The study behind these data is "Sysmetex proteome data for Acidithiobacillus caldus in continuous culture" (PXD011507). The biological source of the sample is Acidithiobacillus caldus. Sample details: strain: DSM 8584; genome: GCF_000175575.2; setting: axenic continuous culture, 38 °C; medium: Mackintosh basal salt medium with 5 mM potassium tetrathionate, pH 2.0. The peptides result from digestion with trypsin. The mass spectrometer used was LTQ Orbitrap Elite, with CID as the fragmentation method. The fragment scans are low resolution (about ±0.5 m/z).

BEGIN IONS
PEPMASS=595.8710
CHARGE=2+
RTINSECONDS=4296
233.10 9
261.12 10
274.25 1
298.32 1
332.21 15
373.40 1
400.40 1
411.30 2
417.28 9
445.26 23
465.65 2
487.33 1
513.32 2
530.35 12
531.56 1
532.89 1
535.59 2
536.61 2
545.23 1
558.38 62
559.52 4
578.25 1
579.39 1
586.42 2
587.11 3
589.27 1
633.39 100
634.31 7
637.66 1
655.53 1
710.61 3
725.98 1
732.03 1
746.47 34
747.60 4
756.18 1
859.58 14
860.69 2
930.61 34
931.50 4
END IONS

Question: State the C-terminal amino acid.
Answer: That is arginine (R).

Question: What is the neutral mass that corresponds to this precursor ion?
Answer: It is 1189.727 Da, since (m/z − 1.00728) × 2 gives that value.

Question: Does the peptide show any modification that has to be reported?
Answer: None.

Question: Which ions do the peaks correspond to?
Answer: a2 (233.10), b2 (261.12), b3 (332.21), a4 (417.28), b4 (445.26), a5 (530.35), b5 (558.38), b5 M+1 (559.52), precursor-H2O++ (587.11), y5 (633.39), y5 M+1 (634.31), y6 (746.47), y6 M+1 (747.60), y7 (859.58), y7 M+1 (860.69), y8 (930.61), y8 M+1 (931.50)

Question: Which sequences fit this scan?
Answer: {"FLALLPYVVR": 0.99}

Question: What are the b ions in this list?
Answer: b2, b3, b4 and b5.

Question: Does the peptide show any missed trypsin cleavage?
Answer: No, none.